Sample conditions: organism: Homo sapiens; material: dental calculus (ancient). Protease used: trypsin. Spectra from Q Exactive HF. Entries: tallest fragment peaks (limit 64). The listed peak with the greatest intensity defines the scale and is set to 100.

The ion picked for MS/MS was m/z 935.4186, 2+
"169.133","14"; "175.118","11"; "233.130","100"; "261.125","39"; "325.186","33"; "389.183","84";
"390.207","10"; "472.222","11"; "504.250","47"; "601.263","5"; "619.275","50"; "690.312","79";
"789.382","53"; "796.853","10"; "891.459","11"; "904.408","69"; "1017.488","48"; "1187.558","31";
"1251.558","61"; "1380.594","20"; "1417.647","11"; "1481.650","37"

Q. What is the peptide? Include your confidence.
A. M[Oxidation]IQTESM[Oxidation]LDVADNSGAR - 99%

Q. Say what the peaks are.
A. 175.118 -> y1 | 390.207 -> y4 | 504.250 -> y5 | 690.312 -> y7 | 789.382 -> y8 | 904.408 -> y9 | 1017.488 -> y10 | 1380.594 -> y13 | 1481.650 -> y14 | 261.125 -> b2 | 389.183 -> b3 | 619.275 -> b5 | 1251.558 -> b11 | 1187.558 -> y12-CH4SO | 1417.647 -> y14-CH4SO | 325.186 -> b3-CH4SO | 472.222 -> b4-H2O | 601.263 -> b5-H2O | 233.130 -> a2

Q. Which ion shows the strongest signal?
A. m/z 233.130 = a2; the first 2 residues (MI), charge 1+, minus CO.